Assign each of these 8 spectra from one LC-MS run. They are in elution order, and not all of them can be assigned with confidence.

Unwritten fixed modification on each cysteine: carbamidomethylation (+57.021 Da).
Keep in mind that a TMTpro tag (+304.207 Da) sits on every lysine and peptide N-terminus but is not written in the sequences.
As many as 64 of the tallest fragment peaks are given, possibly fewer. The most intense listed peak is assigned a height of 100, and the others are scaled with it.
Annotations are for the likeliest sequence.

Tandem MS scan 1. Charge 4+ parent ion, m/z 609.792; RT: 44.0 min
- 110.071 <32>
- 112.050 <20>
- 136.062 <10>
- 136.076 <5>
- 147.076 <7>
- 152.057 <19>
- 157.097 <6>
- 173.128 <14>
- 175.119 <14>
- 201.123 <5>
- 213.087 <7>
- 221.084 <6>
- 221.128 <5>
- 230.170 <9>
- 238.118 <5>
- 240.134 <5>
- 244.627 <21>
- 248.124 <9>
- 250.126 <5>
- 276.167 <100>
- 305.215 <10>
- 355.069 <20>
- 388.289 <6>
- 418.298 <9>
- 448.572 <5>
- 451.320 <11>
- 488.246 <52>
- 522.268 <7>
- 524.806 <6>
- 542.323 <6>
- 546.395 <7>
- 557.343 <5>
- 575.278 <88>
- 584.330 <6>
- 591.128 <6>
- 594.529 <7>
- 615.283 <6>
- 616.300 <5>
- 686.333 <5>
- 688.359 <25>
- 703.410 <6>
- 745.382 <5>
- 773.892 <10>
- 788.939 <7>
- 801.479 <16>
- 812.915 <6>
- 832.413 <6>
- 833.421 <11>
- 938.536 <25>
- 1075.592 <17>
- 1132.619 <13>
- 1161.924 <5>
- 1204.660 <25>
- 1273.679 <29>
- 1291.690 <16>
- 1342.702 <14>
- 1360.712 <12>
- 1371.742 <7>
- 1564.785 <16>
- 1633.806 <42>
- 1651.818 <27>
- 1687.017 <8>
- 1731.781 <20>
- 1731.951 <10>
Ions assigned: 175.119 (y1+ +R), 276.167 (y2+ +T), 488.246 (y4+ +PD), 244.627 (y4++), 575.278 (y5+ +S), 688.359 (y6+ +L), 832.413 (y8+ +GS), 418.298 (b1+ +L), 801.479 (b5-H3PO4+), 938.536 (b6-H3PO4+), 1075.592 (b7-H3PO4+), 1132.619 (b8-H3PO4+), 173.128 (internal-SL-CO), 201.123 (internal-SL), 213.087 (internal-PD), 110.071 (imm(H)), 305.215 (tag ion)
Call: LS(+79.97)QSVHHGASSEGSLSPDTR - weak; LSQS(+79.97)VHHGASSEGSLSPDTR - weak
The site of the modification is ambiguous.

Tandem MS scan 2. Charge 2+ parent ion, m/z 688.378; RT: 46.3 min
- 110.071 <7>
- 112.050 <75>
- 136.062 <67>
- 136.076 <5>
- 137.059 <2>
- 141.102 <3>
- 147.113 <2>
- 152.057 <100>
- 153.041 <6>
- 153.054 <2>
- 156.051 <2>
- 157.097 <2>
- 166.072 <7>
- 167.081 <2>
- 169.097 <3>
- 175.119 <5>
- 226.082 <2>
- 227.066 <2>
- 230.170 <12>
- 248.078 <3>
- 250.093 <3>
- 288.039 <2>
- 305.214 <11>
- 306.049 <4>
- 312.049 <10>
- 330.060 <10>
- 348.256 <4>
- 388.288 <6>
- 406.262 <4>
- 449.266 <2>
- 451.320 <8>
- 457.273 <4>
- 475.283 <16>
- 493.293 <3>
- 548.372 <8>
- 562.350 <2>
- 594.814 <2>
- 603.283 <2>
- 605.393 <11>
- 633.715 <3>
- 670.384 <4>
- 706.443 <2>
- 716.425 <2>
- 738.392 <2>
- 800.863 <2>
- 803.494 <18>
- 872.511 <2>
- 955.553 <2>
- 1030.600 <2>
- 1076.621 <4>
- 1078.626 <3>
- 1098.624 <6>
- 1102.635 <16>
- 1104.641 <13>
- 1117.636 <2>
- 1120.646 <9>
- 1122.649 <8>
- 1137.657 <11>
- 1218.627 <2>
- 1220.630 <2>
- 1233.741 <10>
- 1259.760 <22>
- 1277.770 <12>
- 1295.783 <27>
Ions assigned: 451.320 (y1+ +K), 548.372 (y2+ +P), 605.393 (y3+ +G), 706.443 (y4+ +T), 803.494 (y5+ +P), 406.262 (b1+ +T), 872.511 (y6-H3PO4+), 475.283 (b2-H3PO4+), 305.214 (tag ion)
Call: TS(+79.97)PTGPK - strong
Molecular formula: C45[13C]14H101N10[15N]4O20P
Calculated mass: 1374.7405 Da
Stretches of unproven order: none

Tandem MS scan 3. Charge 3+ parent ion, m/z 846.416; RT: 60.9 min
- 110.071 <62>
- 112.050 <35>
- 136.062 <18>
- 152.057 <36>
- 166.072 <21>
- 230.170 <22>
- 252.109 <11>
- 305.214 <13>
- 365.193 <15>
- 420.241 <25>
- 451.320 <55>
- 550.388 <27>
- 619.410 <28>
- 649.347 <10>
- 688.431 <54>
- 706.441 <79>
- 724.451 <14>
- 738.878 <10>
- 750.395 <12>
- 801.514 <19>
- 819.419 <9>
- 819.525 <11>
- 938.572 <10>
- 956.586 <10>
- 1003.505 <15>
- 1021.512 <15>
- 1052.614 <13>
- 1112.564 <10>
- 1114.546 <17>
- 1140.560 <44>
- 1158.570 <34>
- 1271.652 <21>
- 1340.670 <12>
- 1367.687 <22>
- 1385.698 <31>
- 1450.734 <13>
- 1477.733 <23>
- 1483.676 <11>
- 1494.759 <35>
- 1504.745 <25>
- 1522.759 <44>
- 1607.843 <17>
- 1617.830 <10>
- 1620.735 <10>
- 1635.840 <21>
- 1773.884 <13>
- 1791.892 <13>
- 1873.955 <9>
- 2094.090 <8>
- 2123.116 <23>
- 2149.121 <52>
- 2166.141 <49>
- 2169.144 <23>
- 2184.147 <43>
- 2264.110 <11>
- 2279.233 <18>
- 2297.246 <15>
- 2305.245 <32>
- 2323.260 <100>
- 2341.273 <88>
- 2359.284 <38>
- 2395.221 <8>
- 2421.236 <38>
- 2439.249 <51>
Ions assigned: 451.320 (y1+ +K), 550.388 (y2+ +V), 420.241 (b1+ +D), 649.347 (b3+ +QT), 750.395 (b4+ +T), 1483.676 (b10+), 1620.735 (b11+ +H), 619.410 (y3-H3PO4+), 706.441 (y4-H3PO4+), 819.525 (y5-H3PO4+), 956.586 (y6-H3PO4+), 819.419 (b5-H3PO4+), 1021.512 (b7-H3PO4+), 1158.570 (b8-H3PO4+), 1271.652 (b9-H3PO4+), 1385.698 (b10-H3PO4+), 1522.759 (b11-H3PO4+), 1635.840 (b12-H3PO4+), 365.193 (internal-HIN), 110.071 (imm(H)), 305.214 (tag ion)
Call: DQTTS(+79.97)TTHINHISS(+79.97)VK - weak; DQTTSTT(+79.97)HINHISS(+79.97)VK - very weak; DQTTST(+79.97)THINHISS(+79.97)VK - very weak; DQTTS(+79.97)TTHINHIS(+79.97)SVK - very weak
The site of the modification is ambiguous.

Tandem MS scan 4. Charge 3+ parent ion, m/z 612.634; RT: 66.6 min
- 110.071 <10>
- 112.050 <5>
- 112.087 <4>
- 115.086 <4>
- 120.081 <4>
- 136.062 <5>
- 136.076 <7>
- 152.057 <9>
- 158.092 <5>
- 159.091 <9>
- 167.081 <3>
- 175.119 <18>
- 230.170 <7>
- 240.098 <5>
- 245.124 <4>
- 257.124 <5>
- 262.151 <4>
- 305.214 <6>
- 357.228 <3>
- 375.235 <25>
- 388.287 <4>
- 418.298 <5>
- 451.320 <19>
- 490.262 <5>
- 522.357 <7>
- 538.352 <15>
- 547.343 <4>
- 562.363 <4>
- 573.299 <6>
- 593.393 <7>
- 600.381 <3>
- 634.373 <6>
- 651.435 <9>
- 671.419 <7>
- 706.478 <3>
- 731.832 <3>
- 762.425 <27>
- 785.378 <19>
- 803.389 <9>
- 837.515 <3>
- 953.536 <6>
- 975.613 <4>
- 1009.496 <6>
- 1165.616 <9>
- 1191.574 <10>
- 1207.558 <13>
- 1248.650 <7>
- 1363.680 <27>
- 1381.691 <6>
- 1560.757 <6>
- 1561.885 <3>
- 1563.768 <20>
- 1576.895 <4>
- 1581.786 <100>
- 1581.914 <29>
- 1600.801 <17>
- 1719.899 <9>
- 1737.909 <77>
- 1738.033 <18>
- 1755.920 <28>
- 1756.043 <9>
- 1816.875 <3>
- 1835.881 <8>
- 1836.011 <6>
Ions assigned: 175.119 (y1+ +R), 262.151 (y2+ +S), 375.235 (y3+ +L), 490.262 (y4+ +D), 418.298 (b1+ +L), 547.343 (b2+ +E), 634.373 (b3+ +S), 953.536 (b5+ +YR), 1165.616 (b7+ +PD), 158.092 (y1-NH3+), 245.124 (y2-NH3+), 357.228 (y3-H2O+), 573.299 (y5-H3PO4+), 785.378 (y7-H3PO4+), 1191.574 (y10-H3PO4+), 1248.650 (b8-H3PO4+), 1363.680 (b9-H3PO4+), 1835.881 (parent+), 112.087 (imm(R-NH3)), 136.076 (imm(Y)), 305.214 (tag ion)
Call: LESYRPDT(+79.97)DLSR - very strong
Molecular formula: C69[13C]7H124N19[15N]2O29P
Calculated mass: 1834.8787 Da
Stretches of unproven order: Y4-R5, P6-D7

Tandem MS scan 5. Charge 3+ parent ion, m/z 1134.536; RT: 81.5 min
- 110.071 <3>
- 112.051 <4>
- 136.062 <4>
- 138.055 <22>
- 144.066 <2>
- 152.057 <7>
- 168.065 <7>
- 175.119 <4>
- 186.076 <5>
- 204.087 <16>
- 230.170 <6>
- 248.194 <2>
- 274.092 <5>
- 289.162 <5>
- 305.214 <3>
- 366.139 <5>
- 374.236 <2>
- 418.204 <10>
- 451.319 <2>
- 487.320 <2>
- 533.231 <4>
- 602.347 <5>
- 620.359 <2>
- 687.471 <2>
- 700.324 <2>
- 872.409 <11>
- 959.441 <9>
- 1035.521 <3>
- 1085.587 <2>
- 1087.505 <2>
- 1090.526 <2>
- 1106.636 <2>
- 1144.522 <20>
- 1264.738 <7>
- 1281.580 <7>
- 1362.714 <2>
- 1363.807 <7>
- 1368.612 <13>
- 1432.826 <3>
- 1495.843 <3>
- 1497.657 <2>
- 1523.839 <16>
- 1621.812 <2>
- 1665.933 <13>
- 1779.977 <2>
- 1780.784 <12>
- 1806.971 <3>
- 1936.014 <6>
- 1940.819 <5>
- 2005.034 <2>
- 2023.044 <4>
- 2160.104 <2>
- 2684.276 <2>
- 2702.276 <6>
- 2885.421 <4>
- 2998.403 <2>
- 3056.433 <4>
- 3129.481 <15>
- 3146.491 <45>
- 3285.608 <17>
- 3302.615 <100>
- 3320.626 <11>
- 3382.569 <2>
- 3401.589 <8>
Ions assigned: 175.119 (y1+ +R), 289.162 (y2+ +N), 418.204 (y3+ +E), 533.231 (y4+ +D), 872.409 (y7+ +PLE), 959.441 (y8+ +S), 1087.505 (y9+ +Q), 1144.522 (y10+ +G), 1281.580 (y11+ +H), 1368.612 (y12+ +S), 1497.657 (y13+ +E), 1780.784 (y15+ +PW), 1940.819 (y16+ +C), 2702.276 (y20+), 700.324 (b3+ +S(+79.97)ID), 1362.714 (b6+ +KTE), 1621.812 (b8+ +VC), 2684.276 (y20-H2O+), 487.320 (b2-H3PO4+), 602.347 (b3-H3PO4+), 1264.738 (b6-H3PO4+), 1363.807 (b7-H3PO4+), 1523.839 (b8-H3PO4+), 1806.971 (b10-H3PO4+), 1936.014 (b11-H3PO4+), 2023.044 (b12-H3PO4+), 2160.104 (b13-H3PO4+), 3129.481 (b22-H3PO4+), 3401.589 (parent+), 110.071 (imm(H)), 305.214 (tag ion)
Call: S(+79.97)IDKTEVCPWESHGQSPLEDENR - very strong
Molecular formula: C129[13C]14H224N35[15N]4O52PS
Calculated mass: 3400.5892 Da
Stretches of unproven order: S1-D3, K4-E6, P9-W10, P17-E19

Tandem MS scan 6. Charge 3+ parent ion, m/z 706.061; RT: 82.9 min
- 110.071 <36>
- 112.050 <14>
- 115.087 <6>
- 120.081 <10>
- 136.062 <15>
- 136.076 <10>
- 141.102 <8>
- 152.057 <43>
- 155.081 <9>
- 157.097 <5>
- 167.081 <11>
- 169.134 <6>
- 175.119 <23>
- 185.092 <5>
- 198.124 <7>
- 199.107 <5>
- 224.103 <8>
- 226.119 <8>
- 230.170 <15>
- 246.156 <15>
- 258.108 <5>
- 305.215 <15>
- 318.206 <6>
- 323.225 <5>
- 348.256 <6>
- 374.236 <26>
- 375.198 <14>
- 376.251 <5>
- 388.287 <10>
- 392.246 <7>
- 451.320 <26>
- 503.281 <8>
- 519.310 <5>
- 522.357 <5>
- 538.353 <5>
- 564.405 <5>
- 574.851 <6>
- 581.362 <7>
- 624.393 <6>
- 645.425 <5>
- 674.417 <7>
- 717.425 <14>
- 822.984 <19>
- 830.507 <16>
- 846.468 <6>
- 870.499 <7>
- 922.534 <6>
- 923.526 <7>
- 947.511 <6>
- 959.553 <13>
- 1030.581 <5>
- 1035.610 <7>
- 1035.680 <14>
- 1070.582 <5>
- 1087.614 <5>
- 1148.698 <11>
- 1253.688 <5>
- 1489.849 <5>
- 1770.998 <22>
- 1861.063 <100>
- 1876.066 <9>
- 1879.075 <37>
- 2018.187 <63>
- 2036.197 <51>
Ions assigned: 175.119 (y1+ +R), 246.156 (y2+ +A), 375.198 (y3+ +E), 922.534 (y5+ +KD), 1035.610 (y6+ +I), 1148.698 (y7+ +L), 574.851 (y7++), 822.984 (y12++), 870.499 (b6-H3PO4+), 305.215 (tag ion)
Call: S(+79.97)PNTAILIKDEAR - moderate; SPNT(+79.97)AILIKDEAR - very weak
The site of the modification is ambiguous.

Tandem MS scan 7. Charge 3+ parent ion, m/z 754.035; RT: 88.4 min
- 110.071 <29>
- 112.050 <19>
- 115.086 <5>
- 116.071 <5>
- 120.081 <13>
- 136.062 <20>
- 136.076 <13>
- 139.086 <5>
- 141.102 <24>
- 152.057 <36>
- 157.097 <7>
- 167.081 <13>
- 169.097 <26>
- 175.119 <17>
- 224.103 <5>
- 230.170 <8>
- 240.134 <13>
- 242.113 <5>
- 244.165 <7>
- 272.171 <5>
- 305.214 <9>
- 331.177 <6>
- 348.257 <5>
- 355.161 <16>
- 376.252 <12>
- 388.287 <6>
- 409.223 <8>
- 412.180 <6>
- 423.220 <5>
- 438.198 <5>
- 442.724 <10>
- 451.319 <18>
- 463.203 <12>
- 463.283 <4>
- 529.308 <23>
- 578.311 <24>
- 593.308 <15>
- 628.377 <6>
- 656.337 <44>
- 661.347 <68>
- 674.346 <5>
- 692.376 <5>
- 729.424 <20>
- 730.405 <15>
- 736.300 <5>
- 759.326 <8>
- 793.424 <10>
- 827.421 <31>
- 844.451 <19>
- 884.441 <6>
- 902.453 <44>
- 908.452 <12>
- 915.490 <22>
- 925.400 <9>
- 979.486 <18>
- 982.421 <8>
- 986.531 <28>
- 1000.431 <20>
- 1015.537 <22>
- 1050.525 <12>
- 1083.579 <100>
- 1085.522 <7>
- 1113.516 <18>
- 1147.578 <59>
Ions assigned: 175.119 (y1+ +R), 593.308 (y5+), 692.376 (y6+ +V), 793.424 (y7+ +T), 908.452 (y8+ +D), 979.486 (y9+ +A), 1050.525 (y10+ +A), 1147.578 (y11+ +P), 376.252 (b1+ +A), 463.283 (b2+ +S), 578.311 (b3+ +D), 759.326 (b4+ +T(+79.97)), 1000.431 (b7+ +PSG), 1113.516 (b8+ +L), 529.308 (y5-CH4SO+), 628.377 (y6-CH4SO+), 729.424 (y7-CH4SO+), 844.451 (y8-CH4SO+), 915.490 (y9-CH4SO+), 986.531 (y10-CH4SO+), 1083.579 (y11-CH4SO+), 661.347 (b4-H3PO4+), 925.400 (b6-H2O+), 902.453 (b7-H3PO4+), 982.421 (b7-H2O+), 1015.537 (b8-H3PO4+), 348.257 (a1+), 1085.522 (a8+), 224.103 (internal-PSG-H2O), 240.134 (internal-PAA), 242.113 (internal-PSG), 355.161 (internal-PAAD), 305.214 (tag ion)
Call: ASDT(+79.97)PSGLPAADTVGITM(+15.99)R - very strong
Molecular formula: C85[13C]7H156N23[15N]2O36PS
Calculated mass: 2259.0779 Da
Stretches of unproven order: P5-G7, G15-M18

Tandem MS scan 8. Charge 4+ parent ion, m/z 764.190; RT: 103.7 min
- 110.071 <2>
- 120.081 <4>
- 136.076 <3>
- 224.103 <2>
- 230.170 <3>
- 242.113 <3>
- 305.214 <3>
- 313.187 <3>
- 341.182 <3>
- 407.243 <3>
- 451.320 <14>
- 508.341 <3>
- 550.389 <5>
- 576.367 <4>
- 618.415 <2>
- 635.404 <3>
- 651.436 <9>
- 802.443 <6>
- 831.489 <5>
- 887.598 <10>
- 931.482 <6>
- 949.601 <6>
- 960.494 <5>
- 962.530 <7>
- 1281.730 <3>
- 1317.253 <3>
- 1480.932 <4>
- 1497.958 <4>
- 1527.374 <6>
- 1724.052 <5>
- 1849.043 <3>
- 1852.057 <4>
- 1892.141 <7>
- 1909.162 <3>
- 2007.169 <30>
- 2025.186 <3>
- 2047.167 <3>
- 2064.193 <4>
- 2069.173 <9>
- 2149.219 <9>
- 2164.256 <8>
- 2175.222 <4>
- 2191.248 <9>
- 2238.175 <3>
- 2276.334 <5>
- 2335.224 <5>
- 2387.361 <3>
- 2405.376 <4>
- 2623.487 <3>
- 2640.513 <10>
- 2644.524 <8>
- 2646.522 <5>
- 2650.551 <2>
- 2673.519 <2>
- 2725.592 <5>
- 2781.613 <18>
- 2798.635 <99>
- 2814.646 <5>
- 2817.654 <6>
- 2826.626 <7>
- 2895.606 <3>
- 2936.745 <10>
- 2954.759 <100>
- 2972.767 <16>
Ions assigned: 451.320 (y1+ +K), 550.389 (y2+ +V), 651.436 (y3+ +T), 949.601 (y6+ +GQI), 618.415 (b3+ +TIV), 887.598 (b5+ +IR), 1497.958 (b10+), 1724.052 (b12+ +PE), 2069.173 (y16-H3PO4+), 1480.932 (b10-NH3+), 1892.141 (b14-H3PO4+), 2007.169 (b15-H3PO4+), 2064.193 (b16-H3PO4+), 1527.374 (parent++), 120.081 (imm(F)), 305.214 (tag ion)
Call: TIVIRPPFLRPEVS(+79.97)DGQITVK - very strong
Molecular formula: C124[13C]14H232N31[15N]4O39P
Calculated mass: 3052.7335 Da
Stretches of unproven order: T1-V3, I4-R5, P6-R10, P11-E12, V13-D15, G16-I18

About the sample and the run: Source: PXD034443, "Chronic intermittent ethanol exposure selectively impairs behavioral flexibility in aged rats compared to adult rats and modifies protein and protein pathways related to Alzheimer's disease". Organism(s): Rattus norvegicus. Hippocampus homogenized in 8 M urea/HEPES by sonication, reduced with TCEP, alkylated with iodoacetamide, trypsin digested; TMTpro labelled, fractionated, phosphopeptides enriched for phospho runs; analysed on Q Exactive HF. Digestion enzyme: trypsin. Analysis was carried out on Q Exactive HF.